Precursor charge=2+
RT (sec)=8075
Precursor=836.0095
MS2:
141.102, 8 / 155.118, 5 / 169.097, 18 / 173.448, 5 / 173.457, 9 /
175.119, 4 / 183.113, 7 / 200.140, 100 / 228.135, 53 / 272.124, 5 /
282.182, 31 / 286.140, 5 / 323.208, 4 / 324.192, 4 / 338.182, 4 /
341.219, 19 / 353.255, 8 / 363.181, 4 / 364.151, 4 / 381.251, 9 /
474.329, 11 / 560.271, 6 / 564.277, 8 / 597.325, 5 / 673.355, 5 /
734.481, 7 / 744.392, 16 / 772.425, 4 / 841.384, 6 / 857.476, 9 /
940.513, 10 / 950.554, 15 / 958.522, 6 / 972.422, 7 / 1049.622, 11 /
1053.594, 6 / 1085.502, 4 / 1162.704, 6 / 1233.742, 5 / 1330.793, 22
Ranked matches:
1. NILPALVSEFITLLK (confidence 99%)
Modified residues: none
Formula: C80H135N17O21
Cleavages seen: 8 of 14
Residues the ladder does not order: N1-I2, S8-E9, F10-I11, T12-K15
Peak identities: 474.329 = y4; 734.481 = y6; 950.554 = y8; 1049.622 = y9; 1162.704 = y10; 1233.742 = y11; 1330.793 = y12; 228.135 = b2; 341.219 = b3; 323.208 = b3-H2O; 324.192 = b3-NH3; 200.140 = a2; 141.102 = int. PA-CO; 169.097 = int. PA; 282.182 = int. LPA; 364.151 = int. SEF; 381.251 = int. PALV; 597.325 = int. PALVSE

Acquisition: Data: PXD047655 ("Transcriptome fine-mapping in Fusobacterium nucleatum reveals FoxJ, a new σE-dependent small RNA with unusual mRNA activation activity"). Species: Fusobacterium nucleatum subsp. nucleatum ATCC 23726. Experimental condition: strain: ATCC 23726; material: cells; genome: NZ_CP028109.1. For digestion, trypsin was used. The instrument was Orbitrap Fusion, and the fragmentation method was HCD.